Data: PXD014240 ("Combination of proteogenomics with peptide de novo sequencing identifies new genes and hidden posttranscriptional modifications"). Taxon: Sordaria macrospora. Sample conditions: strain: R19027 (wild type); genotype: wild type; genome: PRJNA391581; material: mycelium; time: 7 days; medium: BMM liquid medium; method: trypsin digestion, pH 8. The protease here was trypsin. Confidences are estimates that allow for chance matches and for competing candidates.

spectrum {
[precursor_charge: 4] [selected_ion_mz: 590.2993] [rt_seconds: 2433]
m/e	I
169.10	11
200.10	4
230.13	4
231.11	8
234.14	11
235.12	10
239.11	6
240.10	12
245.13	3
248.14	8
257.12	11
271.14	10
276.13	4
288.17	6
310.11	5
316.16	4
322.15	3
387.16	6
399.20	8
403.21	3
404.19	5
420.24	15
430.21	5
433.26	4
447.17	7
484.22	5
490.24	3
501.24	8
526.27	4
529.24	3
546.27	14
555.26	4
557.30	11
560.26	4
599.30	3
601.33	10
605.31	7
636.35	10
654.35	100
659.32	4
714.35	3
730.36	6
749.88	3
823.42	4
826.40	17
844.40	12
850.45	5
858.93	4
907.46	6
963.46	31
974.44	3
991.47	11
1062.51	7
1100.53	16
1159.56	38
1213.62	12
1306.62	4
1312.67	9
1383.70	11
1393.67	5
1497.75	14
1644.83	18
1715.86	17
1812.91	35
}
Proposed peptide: AAQQFPAFNAVLHHGDPHSVSK
Reliability: almost certain, 99%
Runners-up: -
Modified residues: none
Calculated monoisotopic mass: 2357.1665 Da
Share of listed intensity explained: 69%
Bond coverage: 15 of 21
Protein's organism: Sordaria macrospora
Observed mass: 2357.168 Da
Order not shown by the fragments: A1-Q3, V11-L12, G15-D16, S19-V20, S21-K22
Fragment annotation: 169.10 is int(PA); 200.10 is int(AQ); 234.14 is y2; 235.12 is int(PH); 245.13 is int(FP); 248.14 is int(QF-CO); 257.12 is int(QQ); 271.14 is b3; 276.13 is int(QF); 310.11 is int(HGD); 316.16 is int(FPA); 322.15 is int(PHS); 399.20 is b4; 404.19 is int(QQF); 420.24 is y4; 430.21 is int(PAFN); 447.17 is int(HHGD); 501.24 is int(QQFP); 529.24 is b5-NH3; 546.27 is b5; 557.30 is y5; 636.35 is y6-H2O; 654.35 is y6; 714.35 is b7; 826.40 is y8; 844.40 is b8-NH3; 963.46 is y9; 1100.53 is y10; 1312.67 is y12; 1383.70 is y13; 1497.75 is y14; 1644.83 is y15; 1715.86 is y16; 1812.91 is y17